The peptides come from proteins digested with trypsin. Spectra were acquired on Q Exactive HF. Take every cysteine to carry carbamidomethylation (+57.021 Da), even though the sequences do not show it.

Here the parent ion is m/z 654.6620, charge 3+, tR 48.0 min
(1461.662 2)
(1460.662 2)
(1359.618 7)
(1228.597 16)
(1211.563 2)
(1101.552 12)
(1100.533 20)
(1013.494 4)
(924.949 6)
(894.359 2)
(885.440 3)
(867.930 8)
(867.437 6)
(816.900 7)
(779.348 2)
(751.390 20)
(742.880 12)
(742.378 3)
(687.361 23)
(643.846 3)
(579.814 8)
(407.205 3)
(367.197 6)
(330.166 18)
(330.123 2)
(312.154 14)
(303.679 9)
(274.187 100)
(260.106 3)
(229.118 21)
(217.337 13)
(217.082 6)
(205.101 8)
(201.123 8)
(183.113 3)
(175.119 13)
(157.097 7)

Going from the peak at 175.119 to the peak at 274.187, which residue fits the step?
The distance between the peaks is 99.068, which fits the residue mass of valine (V), 99.068.

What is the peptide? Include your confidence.
LDTMQSQSGVEAIRGDVR
Conf.: confident

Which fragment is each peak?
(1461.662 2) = ?
(1460.662 2) = ?
(1359.618 7) = ?
(1228.597 16) = ?
(1211.563 2) = ?
(1101.552 12) = ?
(1100.533 20) = ?
(1013.494 4) = ?
(924.949 6) = y17²⁺
(894.359 2) = ?
(885.440 3) = ?
(867.930 8) = ?
(867.437 6) = y16²⁺
(816.900 7) = y15²⁺
(779.348 2) = ?
(751.390 20) = y14²⁺
(742.880 12) = y14-NH3²⁺
(742.378 3) = y14-H2O²⁺
(687.361 23) = y13²⁺
(643.846 3) = y12²⁺
(579.814 8) = y11²⁺
(407.205 3) = ?
(367.197 6) = ?
(330.166 18) = b3
(330.123 2) = ?
(312.154 14) = b3-H2O
(303.679 9) = ?
(274.187 100) = y2
(260.106 3) = int(MQ)
(229.118 21) = b2
(217.337 13) = ?
(217.082 6) = int(DT)
(205.101 8) = ?
(201.123 8) = a2
(183.113 3) = ?
(175.119 13) = y1
(157.097 7) = int(GV)

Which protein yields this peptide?
Ribonucleoside-diphosphate reductase subunit beta (nrdF, A0AAX1K4Q9), residues 65 to 82.

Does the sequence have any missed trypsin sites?
Total missed: 1 (after R14).

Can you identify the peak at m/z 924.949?
The peak at m/z 924.949 is assigned to y17²⁺, which represents the last 17 residues (DTMQSQSGVEAIRGDVR), charge 2+.